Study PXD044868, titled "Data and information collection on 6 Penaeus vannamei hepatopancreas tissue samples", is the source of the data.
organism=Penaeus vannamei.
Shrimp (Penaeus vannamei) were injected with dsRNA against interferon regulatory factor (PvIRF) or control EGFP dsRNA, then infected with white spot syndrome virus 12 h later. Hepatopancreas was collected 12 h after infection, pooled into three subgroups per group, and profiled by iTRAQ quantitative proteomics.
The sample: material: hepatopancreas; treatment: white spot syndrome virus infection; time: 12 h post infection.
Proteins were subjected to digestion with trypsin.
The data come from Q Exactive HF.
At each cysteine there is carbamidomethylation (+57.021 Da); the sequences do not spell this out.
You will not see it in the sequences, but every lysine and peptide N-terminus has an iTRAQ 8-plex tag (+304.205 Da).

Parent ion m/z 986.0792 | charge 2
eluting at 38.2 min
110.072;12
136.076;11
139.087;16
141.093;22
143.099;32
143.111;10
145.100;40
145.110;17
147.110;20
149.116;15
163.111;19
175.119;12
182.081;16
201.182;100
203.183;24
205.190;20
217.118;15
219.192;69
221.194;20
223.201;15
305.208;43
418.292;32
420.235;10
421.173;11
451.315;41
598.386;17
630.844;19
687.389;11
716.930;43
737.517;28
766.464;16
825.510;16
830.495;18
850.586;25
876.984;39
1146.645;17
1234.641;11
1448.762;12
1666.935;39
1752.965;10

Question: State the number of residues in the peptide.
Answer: 8 residues long.

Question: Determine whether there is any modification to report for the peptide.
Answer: No, none.

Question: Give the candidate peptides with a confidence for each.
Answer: KYMDNIFK
Assignment confidence: firm
Could also be: none

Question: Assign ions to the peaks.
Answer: 451.32 is y(1) | 598.39 is y(2) | 825.51 is y(4) | 1234.64 is y(7) | 737.52 is b(1) | 1146.65 is b(4) | 630.84 is b(5)^2+ | 687.39 is b(6)^2+ | 136.08 is Y immonium

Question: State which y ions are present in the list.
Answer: y1, y2, y4 and y7.

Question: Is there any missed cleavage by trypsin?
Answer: Missed sites: 1, after K1.

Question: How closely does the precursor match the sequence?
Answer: Using the theoretical m/z of 986.0786, one obtains an error of +0.6 ppm.

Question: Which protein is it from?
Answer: Hemocyanin subunit L2 (C7M84_018733, A0A423SGU8), residues 49 to 56 (other genes whose proteins hold it: 28).